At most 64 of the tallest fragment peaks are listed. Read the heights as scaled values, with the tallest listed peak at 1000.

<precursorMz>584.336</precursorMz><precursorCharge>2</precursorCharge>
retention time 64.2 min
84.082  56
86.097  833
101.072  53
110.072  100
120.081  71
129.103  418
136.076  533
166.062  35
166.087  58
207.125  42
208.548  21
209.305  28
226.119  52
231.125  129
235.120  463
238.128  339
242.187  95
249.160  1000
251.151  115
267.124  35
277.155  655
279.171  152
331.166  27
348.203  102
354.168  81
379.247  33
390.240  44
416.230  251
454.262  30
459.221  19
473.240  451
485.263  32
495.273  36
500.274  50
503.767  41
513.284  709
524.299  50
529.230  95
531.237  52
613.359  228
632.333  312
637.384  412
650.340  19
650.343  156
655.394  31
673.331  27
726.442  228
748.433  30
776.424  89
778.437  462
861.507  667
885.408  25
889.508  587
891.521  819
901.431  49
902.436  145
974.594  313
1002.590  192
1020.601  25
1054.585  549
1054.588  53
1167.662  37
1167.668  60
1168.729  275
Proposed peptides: {"IYIKHPHLF": 0.99}
Modifications: none
Share of listed intensity explained: 72%
Bonds covered: 8 of 8
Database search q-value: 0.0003
Protein match: Deoxynucleotidyltransferase terminal-interacting protein 1 (DNTTIP1, Q9H147)
Taxon: Homo sapiens
Residues the ladder does not order: none
What each peak is: Imm-K-NH3 84.08, Imm-L/I 86.10, Imm-H 110.07, Imm-F 120.08, Imm-Y 136.08, y1 166.09, internal HP-CO 207.13, internal HP 235.12, internal IK 242.19, a2 249.16, internal HL 251.15, b2 277.16, y2 279.17, internal PHL 348.20, internal IKH 379.25, b3 390.24, y3 416.23, internal HPHL 485.26, y4-H2O 495.27, internal KHPH 500.27, y4 513.28, b5-H2O 637.38, y5 650.34, b5 655.39, y6 778.44, a7 861.51, b7 889.51, y7 891.52, a8 974.59, b8 1002.59, y8 1054.59, precursor 1167.67

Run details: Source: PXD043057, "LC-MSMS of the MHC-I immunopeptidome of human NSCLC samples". The sample was prepared from Homo sapiens. Recorded for this sample: material: lung tumor tissue; clinical group: non-small cell lung carcinoma; extract: MHC class I immunoprecipitation (W6/32), eluted peptides. Undigested sample; no protease applied. Which instrument? orbitrap.